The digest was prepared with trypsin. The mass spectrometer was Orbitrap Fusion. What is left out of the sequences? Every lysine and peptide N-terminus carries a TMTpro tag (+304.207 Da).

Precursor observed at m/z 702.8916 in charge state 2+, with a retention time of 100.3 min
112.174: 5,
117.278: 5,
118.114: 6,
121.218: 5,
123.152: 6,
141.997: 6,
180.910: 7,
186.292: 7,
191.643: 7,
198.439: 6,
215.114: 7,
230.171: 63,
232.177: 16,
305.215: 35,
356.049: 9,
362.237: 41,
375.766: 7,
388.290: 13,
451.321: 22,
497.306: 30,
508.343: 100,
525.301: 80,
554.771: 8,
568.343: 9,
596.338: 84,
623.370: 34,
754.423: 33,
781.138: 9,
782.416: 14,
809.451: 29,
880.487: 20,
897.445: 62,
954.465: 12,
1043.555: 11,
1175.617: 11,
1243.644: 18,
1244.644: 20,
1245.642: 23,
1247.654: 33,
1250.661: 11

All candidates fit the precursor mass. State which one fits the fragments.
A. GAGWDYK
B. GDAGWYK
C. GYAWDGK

Answer: C
A count of matched b and y ions gives 4 for A, 4 for B and 12 for C.

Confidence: 99%
Peak assignments: 451.321 y1, 508.343 y2, 623.370 y3, 809.451 y4, 880.487 y5, 1043.555 y6, 362.237 b1, 525.301 b2, 596.338 b3, 782.416 b4, 897.445 b5, 954.465 b6, 497.306 a2, 568.343 a3, 754.423 a4, 305.215 tag ion